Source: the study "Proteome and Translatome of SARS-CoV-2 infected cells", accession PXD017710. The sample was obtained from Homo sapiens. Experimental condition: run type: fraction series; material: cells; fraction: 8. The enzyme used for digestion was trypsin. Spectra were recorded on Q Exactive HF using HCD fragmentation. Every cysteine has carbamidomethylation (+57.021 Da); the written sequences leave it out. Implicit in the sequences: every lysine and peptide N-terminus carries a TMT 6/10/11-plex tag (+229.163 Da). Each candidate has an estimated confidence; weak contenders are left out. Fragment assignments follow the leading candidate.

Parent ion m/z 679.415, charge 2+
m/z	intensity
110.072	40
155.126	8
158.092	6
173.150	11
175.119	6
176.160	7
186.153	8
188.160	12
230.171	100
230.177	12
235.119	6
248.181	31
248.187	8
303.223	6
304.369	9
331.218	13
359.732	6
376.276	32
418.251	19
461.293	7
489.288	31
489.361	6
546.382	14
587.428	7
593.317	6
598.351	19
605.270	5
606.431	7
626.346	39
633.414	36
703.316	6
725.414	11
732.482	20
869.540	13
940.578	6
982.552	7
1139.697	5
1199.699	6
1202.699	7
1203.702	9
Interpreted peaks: y(1) (376.276), y(2) (489.361), y(3) (546.382), y(4) (633.414), y(5) (732.482), y(6) (869.540), y(7) (940.578), b(1) (331.218), b(2) (418.251), b(3) (489.288), b(4) (626.346), b(5) (725.414), b(8) (982.552), a(1) (303.223), a(3) (461.293), a(4) (598.351), imm. H (110.072), cleaved tag (230.171)
Potential peptides:
#1 TSAHVSGIK (confident, 99%)
Modifications: only the fixed ones
Formula: C54[13C]8H106N14[15N]2O17
Backbone bonds with an ion: 8 of 8
Source protein: Cohesin subunit SA-1 (STAG1, Q8WVM7)
Location: 945-953
Species: Homo sapiens
Neutral mass: 1356.815 Da